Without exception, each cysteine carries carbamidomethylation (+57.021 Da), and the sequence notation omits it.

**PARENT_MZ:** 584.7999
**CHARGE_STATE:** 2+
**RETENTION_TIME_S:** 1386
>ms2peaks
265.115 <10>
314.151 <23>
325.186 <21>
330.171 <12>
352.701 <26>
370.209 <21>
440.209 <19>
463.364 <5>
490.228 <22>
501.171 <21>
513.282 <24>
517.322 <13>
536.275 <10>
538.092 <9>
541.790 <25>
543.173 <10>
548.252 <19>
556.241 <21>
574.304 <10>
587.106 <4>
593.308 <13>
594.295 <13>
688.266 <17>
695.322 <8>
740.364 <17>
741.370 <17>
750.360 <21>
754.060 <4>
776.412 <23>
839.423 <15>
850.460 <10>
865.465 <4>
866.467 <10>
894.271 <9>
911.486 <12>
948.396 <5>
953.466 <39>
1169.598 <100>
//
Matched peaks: 536.275: y4; 740.364: y6 +FG; 839.423: y7 +V; 953.466: y8 +N; 330.171: b3 +SKN
Candidate: SKNVFGPYEK - 0.90
PTMs: none | Molecular formula: C54H81N13O16 | Precursor error: -6.1 ppm | Backbone bonds with an ion: 4 of 9 | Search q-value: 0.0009 | Stretches of unproven order: S1-K2, F5-G6, P7-K10

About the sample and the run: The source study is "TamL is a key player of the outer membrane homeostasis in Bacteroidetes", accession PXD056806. Organism: Flavobacterium johnsoniae. Conditions of this sample: medium: CYE medium. Digestion: trypsin. Instrument for these spectra: timsTOF Pro.